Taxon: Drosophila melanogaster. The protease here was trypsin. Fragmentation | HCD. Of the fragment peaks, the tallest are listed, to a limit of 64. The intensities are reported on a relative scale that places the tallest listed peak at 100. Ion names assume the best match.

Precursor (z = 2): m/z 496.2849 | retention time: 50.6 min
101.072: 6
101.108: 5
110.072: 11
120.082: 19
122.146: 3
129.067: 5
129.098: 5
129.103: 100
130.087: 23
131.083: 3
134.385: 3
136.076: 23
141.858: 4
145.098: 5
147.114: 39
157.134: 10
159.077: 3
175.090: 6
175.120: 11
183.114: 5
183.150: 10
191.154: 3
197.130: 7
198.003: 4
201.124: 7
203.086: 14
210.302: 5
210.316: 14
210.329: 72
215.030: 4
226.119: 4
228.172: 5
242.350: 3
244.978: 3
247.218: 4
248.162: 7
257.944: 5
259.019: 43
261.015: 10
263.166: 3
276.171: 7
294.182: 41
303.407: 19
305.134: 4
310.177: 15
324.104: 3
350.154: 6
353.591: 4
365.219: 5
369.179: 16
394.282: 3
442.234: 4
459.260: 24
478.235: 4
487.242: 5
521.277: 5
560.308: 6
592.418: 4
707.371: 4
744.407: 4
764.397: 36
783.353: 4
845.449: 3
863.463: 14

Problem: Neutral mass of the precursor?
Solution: (m/z − 1.00728) × 2 = 990.555 Da.

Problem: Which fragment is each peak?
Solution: y1-H2O at 129.103; y1 at 147.114; y7 at 764.397; y4 at 459.260; y1-NH3 at 130.087; F immonium at 120.082; y8 at 863.463; y2 at 248.162; y5 at 560.308; a1 at 101.108; b2 at 228.172; y4-NH3 at 442.234; y6 at 707.371; b7 at 744.407; b8 at 845.449

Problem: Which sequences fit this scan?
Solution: KVGFTPNTK, 99%

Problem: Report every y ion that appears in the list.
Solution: y1, y2, y4, y5, y6, y7 and y8.